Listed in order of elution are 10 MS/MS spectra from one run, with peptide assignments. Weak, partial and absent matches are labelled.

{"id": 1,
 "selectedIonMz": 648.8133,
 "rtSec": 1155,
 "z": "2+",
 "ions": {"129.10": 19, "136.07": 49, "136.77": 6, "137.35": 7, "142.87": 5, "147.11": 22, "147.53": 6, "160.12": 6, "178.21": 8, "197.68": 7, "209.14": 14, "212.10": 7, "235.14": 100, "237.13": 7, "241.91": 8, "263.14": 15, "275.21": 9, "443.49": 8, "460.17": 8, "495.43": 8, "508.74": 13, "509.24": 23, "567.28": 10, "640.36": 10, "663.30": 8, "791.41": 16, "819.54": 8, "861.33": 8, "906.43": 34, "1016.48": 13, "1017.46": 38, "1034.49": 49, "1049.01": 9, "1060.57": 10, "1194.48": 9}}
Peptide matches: {"YVQDENC[+57.0215]IKK": "high"}
Interpreted peaks: y1 (147.11), y2 (275.21), y6 (791.41), y7 (906.43), y8 (1034.49), y9(2+) (567.28), b2 (263.14), y1-H2O (129.10), y8-H2O (1016.48), y8-NH3 (1017.46), y8-H2O(2+) (508.74), y8-NH3(2+) (509.24), a2 (235.14), immonium Y (136.07)

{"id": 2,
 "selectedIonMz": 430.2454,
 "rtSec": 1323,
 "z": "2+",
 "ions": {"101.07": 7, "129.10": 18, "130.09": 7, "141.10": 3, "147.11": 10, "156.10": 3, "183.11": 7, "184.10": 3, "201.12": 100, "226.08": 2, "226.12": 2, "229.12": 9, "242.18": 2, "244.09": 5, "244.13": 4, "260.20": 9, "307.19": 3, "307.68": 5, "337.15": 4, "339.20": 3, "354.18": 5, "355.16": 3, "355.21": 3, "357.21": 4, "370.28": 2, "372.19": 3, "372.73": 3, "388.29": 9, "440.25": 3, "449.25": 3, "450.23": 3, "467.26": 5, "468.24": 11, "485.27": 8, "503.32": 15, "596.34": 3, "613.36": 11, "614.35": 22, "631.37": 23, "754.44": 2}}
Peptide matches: {"DLQDKLK": "very high"}
Interpreted peaks: y1 (147.11), y2 (260.20), y3 (388.29), y4 (503.32), y5 (631.37), y6(2+) (372.73), b2 (229.12), y1-H2O (129.10), y1-NH3 (130.09), y2-H2O (242.18), y3-H2O (370.28), y5-H2O (613.36), y5-NH3 (614.35), y5-H2O(2+) (307.19), y5-NH3(2+) (307.68), a2 (201.12), internal QD (244.09), internal DK (244.13), internal DKL (357.21), internal QDK (372.19), internal LQDK (485.27), immonium Q (101.07)

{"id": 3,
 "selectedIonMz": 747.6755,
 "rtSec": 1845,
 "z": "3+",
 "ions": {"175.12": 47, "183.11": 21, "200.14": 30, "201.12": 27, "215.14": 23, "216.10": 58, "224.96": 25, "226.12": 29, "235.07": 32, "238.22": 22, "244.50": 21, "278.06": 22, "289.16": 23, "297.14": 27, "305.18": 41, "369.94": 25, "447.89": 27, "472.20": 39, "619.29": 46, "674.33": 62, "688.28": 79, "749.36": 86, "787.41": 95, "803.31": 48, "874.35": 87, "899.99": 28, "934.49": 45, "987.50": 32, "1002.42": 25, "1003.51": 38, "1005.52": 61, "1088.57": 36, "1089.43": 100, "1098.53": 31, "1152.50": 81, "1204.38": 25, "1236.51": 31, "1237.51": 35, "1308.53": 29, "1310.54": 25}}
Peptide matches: no confident match

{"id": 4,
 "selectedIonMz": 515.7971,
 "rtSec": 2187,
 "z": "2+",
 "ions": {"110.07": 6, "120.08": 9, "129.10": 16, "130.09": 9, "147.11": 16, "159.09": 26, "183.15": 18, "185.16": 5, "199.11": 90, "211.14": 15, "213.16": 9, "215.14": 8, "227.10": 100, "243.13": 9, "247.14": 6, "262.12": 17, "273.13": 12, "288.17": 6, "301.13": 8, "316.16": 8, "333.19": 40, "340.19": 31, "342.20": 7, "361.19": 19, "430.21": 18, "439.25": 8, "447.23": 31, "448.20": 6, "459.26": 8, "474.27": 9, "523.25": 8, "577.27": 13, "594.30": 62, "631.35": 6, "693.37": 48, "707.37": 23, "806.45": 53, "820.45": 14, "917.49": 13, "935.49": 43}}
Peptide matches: {"IPLLAFNDK": "very high"}
Interpreted peaks: y1 (147.11), y4 (523.25), y6 (707.37), y7 (820.45), y8(2+) (459.26), b2 (211.14), y1-H2O (129.10), y1-NH3 (130.09), a2 (183.15), immonium F (120.08)

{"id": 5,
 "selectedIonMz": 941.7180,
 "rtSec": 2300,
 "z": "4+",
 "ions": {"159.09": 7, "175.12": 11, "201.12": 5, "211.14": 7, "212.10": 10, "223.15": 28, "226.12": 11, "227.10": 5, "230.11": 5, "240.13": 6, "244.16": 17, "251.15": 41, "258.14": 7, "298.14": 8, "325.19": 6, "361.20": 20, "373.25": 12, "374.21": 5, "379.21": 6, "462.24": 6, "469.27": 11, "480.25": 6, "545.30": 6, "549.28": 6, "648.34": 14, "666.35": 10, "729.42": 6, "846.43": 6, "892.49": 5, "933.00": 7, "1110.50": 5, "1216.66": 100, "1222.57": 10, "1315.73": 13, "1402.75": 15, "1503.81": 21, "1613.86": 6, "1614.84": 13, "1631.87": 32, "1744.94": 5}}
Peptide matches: no reliable match

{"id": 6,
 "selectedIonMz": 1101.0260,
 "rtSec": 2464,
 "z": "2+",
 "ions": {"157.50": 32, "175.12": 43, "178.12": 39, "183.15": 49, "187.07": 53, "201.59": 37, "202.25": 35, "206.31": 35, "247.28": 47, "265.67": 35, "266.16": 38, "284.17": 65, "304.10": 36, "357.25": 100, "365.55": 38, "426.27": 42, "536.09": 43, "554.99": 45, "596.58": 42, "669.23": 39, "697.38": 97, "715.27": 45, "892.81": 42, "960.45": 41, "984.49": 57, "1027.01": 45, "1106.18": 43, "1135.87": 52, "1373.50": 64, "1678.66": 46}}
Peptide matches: no confident match

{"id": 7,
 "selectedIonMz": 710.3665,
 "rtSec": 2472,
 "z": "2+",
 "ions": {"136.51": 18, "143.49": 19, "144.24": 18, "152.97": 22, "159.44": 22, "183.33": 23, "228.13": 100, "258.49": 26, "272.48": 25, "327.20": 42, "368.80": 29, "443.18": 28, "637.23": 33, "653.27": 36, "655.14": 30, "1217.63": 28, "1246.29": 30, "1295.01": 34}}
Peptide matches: {"LNVVILDFDDEK": "moderate"}
Interpreted peaks: y5 (653.27), b2 (228.13), b3 (327.20)

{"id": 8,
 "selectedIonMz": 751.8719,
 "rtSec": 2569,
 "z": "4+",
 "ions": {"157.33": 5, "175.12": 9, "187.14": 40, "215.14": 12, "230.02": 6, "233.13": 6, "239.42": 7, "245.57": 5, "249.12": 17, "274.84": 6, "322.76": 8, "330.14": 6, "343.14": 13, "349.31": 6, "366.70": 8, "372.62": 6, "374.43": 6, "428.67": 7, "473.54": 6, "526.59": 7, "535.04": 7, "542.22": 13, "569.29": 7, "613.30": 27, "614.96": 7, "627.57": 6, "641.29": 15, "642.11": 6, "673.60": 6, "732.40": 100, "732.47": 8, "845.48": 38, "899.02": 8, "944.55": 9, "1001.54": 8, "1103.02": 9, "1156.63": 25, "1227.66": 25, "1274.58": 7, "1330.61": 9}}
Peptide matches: no confident match

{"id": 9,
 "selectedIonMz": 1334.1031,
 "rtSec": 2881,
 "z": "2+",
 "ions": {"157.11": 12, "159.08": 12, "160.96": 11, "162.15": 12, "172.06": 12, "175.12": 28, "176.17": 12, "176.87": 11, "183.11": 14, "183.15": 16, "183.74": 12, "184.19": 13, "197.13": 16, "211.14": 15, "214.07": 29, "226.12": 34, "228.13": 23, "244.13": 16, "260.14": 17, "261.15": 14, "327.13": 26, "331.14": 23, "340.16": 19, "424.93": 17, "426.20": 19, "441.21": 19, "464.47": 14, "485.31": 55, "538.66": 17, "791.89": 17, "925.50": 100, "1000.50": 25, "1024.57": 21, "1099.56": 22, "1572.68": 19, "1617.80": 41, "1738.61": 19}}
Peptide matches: unknown

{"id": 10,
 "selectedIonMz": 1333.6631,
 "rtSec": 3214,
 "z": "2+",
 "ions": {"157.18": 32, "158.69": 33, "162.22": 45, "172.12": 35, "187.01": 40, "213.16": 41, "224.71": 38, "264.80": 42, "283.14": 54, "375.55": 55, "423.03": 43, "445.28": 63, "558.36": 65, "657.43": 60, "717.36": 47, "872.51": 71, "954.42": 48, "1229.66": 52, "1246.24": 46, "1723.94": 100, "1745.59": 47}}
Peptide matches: {"FTSEGYSGNPGQLVDELTNVINALK": "high"}
Interpreted peaks: y4 (445.28), y5 (558.36), y8 (872.51), y11 (1229.66), y16 (1723.94), internal PGQ (283.14)

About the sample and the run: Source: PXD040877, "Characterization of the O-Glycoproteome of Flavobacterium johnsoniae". Species sampled: Flavobacterium johnsoniae UW101. Sample conditions: strain: UW101; material: soluble fraction; extract: SDS-PAGE gel bands, trypsin digest. Proteolysis was carried out with trypsin. Source instrument: Orbitrap Fusion Lumos.